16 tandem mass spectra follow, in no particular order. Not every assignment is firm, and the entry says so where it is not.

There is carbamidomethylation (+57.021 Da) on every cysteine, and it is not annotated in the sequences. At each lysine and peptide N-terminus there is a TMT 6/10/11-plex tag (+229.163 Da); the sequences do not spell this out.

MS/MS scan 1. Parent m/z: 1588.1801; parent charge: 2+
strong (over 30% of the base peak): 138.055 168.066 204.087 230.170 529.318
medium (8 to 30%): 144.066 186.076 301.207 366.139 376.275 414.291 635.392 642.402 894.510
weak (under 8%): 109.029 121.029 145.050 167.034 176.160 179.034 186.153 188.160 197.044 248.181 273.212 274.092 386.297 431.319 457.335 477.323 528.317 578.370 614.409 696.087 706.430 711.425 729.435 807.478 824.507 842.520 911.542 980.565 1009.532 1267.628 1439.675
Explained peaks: none
ID: unidentified
Neutral mass: 3174.346 Da

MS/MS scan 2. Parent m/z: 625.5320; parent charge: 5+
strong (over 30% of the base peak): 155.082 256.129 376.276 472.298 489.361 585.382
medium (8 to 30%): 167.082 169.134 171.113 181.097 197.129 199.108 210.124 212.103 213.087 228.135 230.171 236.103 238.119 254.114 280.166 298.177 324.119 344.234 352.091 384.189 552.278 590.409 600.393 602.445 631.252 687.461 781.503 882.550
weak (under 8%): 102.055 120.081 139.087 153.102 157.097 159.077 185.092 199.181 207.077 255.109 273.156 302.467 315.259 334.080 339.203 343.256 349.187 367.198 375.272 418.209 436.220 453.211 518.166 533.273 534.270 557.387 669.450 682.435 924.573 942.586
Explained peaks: none
ID: no reliable match
Neutral mass: 3122.624 Da

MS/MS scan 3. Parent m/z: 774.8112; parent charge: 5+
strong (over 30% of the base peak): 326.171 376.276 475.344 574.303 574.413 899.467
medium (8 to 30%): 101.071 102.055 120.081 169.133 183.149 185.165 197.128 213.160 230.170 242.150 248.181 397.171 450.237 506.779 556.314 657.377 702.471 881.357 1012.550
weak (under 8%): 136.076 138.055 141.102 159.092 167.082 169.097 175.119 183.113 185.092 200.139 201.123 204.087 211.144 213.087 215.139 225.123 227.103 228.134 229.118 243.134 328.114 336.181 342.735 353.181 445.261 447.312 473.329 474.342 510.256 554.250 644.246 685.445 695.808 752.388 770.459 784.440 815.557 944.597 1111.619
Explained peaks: none
ID: not identified
Neutral mass: 3869.020 Da

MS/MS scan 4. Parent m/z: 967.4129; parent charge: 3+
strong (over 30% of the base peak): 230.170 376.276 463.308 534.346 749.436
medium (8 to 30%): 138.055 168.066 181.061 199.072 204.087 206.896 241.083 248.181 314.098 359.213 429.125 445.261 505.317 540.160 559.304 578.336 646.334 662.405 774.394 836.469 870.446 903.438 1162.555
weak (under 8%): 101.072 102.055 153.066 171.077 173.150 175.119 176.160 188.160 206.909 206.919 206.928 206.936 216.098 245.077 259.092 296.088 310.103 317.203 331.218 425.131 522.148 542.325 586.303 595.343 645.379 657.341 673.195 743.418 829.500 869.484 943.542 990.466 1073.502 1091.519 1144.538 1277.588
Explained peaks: none
ID: no confident match
Neutral mass: 2899.217 Da

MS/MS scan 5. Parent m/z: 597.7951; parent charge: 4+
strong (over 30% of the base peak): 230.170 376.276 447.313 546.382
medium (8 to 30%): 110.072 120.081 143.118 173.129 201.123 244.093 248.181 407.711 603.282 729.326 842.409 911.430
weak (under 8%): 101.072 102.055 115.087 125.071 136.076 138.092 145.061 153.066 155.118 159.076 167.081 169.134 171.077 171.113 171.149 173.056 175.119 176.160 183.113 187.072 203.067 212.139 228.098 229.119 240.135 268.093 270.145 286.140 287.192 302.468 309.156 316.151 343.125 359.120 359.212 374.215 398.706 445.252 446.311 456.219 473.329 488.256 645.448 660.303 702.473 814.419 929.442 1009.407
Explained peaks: 376.276: y1 | 447.313: y2 | 546.382: y3 | 645.448: y4 | 702.473: y5 | 359.212: b1 | 488.256: b2 | 603.282: b3 | 660.303: b4 | 729.326: b5-H3PO4 | 842.409: b6-H3PO4 | 929.442: b7-H3PO4 | 1009.407: b7-H2O | 143.118: internal VA-CO | 145.061: internal DG-CO | 159.076: internal TG | 171.113: internal VA | 173.056: internal DG | 173.129: internal LS-CO | 183.113: internal LS-H2O | 187.072: internal AD | 201.123: internal LS | 203.067: internal DS | 229.119: internal LD | 244.093: internal DGA | 286.140: internal LDG | 316.151: internal SLD | 359.120: internal DGAD | 102.055: imm(E) | 230.170: whole tag
ID: EEDGS(ph)LSLDGADSTGVVAK
Confidence: likely
Lower-ranked matches: EEDGSLS(ph)LDGADSTGVVAK - long shot; EEDGSLSLDGADS(ph)TGVVAK - long shot
Neutral mass: 2387.151 Da

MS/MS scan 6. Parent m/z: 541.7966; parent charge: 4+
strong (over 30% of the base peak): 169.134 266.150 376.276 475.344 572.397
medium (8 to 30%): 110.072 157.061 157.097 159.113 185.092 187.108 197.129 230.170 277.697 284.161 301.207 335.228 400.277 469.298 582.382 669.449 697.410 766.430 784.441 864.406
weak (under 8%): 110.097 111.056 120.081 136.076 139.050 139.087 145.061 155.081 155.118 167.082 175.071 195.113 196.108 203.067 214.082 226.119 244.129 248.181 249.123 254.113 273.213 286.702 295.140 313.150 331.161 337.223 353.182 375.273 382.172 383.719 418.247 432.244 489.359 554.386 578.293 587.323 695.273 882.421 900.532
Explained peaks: 376.276: y1 | 475.344: y2 | 572.397: y3 | 286.702: y3++ | 669.449: y4 | 335.228: y4++ | 900.532: y7 | 301.207: b1 | 400.277: b2 | 882.421: b6 | 554.386: y3-H2O | 469.298: b3-H3PO4 | 582.382: b4-H3PO4 | 697.410: b5-H3PO4 | 784.441: b6-H3PO4 | 864.406: b6-H2O | 273.213: a1 | 145.061: internal GS | 157.061: internal SS-H2O | 157.097: internal VG | 159.113: internal VS-CO | 167.082: internal SP-H2O | 169.134: internal PV-CO | 175.071: internal SS | 185.092: internal SP | 187.108: internal VS | 195.113: internal PP | 197.129: internal PV | 203.067: internal DS | 226.119: internal SVG-H2O | 244.129: internal SVG | 266.150: internal SPV-H2O | 284.161: internal SPV | 331.161: internal SVGS | 230.170: whole tag
ID: AVS(ph)LDSPVSVGSSPPVK
Confidence: near certain
Share of listed intensity explained: 84%
Neutral mass: 2163.157 Da
Order not fixed by the main ion series: S3-S6, P7-V10, G11-S13

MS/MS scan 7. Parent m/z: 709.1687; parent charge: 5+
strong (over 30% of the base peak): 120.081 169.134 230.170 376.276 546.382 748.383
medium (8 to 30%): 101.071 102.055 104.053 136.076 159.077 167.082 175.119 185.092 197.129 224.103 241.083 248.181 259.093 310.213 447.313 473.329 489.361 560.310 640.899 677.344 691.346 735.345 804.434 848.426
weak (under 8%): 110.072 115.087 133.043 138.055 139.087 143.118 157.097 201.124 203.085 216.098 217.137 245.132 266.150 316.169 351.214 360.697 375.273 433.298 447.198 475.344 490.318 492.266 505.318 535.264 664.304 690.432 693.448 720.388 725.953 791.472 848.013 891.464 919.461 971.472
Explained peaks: none
ID: not identified
Neutral mass: 3540.807 Da

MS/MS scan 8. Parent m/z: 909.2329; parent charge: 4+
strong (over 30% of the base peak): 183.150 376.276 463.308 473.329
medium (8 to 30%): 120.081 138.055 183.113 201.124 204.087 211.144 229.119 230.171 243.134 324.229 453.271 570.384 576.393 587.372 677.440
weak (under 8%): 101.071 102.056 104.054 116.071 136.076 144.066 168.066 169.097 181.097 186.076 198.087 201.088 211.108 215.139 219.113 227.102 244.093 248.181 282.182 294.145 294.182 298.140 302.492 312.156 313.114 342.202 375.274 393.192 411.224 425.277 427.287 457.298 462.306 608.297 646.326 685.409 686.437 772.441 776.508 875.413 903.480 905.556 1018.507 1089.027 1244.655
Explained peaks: none
ID: unknown
Neutral mass: 3632.902 Da

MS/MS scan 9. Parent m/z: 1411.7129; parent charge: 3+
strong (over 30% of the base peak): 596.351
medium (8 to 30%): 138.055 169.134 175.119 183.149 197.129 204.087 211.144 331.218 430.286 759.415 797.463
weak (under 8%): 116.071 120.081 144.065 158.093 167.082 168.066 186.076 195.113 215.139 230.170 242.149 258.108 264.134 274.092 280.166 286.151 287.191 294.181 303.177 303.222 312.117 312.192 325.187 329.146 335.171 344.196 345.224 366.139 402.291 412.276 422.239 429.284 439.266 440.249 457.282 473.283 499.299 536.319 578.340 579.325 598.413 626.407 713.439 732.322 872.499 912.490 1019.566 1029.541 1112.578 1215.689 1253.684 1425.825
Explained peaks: none
ID: unidentified
Neutral mass: 4232.117 Da

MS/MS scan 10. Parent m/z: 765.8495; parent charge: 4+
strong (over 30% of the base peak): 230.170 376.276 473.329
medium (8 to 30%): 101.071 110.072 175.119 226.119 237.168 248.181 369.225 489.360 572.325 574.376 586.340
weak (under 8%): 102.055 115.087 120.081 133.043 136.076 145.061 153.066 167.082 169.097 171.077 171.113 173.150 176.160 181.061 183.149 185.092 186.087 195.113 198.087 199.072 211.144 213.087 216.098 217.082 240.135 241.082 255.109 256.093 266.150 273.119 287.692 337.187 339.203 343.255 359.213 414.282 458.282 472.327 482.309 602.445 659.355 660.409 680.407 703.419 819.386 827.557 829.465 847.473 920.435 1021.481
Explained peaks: none
ID: no reliable match
Neutral mass: 3059.369 Da

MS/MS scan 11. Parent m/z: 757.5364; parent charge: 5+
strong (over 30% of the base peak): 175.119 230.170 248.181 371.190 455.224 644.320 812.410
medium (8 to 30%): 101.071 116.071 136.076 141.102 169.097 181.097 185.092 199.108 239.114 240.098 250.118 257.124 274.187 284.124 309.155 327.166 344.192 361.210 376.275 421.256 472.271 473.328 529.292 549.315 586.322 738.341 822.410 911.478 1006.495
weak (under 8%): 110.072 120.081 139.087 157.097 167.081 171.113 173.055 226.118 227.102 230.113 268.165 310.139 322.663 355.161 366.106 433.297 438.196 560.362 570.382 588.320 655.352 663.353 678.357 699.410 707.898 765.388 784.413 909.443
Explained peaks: none
ID: unidentified
Neutral mass: 3782.646 Da

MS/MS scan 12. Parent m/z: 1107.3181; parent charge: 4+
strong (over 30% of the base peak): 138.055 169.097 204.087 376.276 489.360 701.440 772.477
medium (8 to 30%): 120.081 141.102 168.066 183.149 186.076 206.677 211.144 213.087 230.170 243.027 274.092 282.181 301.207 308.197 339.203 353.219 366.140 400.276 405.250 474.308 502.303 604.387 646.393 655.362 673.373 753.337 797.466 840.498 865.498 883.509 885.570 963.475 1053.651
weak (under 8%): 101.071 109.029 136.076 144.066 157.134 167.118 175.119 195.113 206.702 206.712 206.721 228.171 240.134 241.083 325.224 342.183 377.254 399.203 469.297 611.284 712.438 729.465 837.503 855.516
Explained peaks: none
ID: no confident match
Neutral mass: 4425.243 Da

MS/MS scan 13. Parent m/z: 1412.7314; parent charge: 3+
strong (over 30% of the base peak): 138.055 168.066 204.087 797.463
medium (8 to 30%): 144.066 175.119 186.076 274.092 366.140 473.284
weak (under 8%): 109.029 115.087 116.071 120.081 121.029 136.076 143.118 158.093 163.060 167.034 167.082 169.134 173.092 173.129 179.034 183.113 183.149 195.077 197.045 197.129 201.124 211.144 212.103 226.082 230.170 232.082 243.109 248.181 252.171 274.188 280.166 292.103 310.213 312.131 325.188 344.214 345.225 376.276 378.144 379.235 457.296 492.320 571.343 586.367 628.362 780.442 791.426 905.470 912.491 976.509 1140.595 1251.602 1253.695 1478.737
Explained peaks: none
ID: no confident match
Neutral mass: 4235.172 Da

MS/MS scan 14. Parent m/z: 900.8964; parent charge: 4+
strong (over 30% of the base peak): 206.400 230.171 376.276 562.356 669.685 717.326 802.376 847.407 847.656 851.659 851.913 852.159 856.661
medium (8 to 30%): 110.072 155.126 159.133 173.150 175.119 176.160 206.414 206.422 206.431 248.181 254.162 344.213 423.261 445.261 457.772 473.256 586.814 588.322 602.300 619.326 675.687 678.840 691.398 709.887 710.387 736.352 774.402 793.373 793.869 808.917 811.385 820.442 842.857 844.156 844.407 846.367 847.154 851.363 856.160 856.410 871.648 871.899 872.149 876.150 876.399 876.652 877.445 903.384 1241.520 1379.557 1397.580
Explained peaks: none
ID: unassigned
Neutral mass: 3599.556 Da

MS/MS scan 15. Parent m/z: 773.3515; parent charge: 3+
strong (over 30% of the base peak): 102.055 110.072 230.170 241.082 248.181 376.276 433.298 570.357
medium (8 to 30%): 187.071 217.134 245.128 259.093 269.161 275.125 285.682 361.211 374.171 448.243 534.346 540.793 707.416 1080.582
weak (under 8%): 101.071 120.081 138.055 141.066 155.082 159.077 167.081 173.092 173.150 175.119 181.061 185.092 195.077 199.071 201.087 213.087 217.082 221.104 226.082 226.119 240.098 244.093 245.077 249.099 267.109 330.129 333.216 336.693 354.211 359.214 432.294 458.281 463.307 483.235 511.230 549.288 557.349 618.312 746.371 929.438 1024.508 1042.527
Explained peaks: 376.276: y1 | 433.298: y2 | 570.357: y3 | 285.682: y3++ | 707.416: y4 | 354.211: y4++ | 1080.582: y7 | 540.793: y7++ | 361.211: b1 | 448.243: b2 | 549.288: b3 | 618.312: b4-H3PO4 | 746.371: b5-H3PO4 | 333.216: a1 | 217.134: internal PF-CO | 245.128: internal PF | 249.099: internal EH-H2O | 267.109: internal EH | 275.125: internal HH | 374.171: internal PFE | 511.230: internal PFEH | 101.071: imm(Q) | 102.055: imm(E) | 110.072: imm(H) | 120.081: imm(F) | 230.170: whole tag
ID: MSTS(ph)QNS(ph)IPFEHHGK
Confidence: very likely
Lower-ranked matches: MST(ph)SQNS(ph)IPFEHHGK - long shot
Share of listed intensity explained: 64%
Neutral mass: 2317.033 Da
Order not fixed by the main ion series: S4-I8, P9-E11

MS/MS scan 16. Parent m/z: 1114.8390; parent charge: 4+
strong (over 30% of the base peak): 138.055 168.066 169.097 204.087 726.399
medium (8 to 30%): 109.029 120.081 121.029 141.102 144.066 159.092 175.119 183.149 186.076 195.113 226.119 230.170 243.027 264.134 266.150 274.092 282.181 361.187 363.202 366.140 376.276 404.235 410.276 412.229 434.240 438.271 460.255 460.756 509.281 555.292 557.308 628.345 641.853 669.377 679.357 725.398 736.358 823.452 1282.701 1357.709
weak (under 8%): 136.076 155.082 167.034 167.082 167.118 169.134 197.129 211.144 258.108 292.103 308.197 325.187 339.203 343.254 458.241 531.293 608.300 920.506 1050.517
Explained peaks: none
ID: unassigned
Neutral mass: 4455.327 Da

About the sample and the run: This sample is of Homo sapiens origin. Instrument for these spectra: Q Exactive.